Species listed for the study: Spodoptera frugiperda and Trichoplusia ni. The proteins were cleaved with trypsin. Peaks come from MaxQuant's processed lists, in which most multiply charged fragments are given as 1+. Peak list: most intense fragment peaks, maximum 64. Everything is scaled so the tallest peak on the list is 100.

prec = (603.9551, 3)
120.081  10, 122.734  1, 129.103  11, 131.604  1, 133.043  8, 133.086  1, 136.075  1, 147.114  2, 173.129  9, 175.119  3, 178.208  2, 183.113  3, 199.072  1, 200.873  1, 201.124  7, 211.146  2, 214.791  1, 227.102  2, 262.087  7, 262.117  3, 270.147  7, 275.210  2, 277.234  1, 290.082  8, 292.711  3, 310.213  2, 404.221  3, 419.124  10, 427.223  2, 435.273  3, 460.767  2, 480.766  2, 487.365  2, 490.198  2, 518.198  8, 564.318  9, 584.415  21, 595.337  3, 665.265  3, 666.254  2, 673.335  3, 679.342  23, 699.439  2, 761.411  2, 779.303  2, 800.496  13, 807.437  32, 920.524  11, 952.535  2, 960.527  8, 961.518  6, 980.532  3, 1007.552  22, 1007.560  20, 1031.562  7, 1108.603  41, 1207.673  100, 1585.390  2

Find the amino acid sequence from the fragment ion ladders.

The precursor, m/z 603.9551 with charge state 3+, has neutral mass 1808.843 Da.

The y ions, taken from the C-terminus, build up from water plus a proton (19.018):
y1 147.114: +128.096 = K
y2 275.210: +128.096 = K
y4 487.365: +212.155 = a gap consistent with L/I + V
y5 584.415: +97.050 = P
y6 699.439: +115.024 = D
y7 800.496: +101.057 = T
y8 960.527: +160.031 = C(+57.02)
y9 1031.562: +71.035 = A
Delta mass, final y ion to intact peptide (MH+): 778.29 = a gap (residues unknown)

We read the b series from the N-terminus, starting from a proton (1.007):
b2 290.082: +289.075 = a gap consistent with C(+57.02) + E
b3 419.124: +129.042 = E
b4 518.198: +99.074 = V
b5 665.265: +147.067 = F
b6 779.303: +114.038 = N

That gives <289.075>EVFNAC[Carbamidomethyl]TDP<212.155>KK; these steps do not settle the rest.

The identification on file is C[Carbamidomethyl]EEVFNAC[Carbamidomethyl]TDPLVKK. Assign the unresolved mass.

C[Carbamidomethyl]E weighs 289.073, for the gap of 289.075.
LV weighs 212.152, for the gap of 212.155.
The peptide's calculated mass is 1808.844 Da.

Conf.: firm, 99%
What each peak is:
584.42,y5
800.50,y7
129.10,y1-H2O
419.12,b3
120.08,Imm-F
518.20,b4
290.08,b2
960.53,y8
133.04,a1
262.09,a2
1031.56,y9
665.27,b5
292.71,y5++
480.77,y8++
275.21,y2
779.30,b6
487.37,y4
147.11,y1
699.44,y6
310.21,internal-PLV
490.20,a4
427.22,internal-TDPL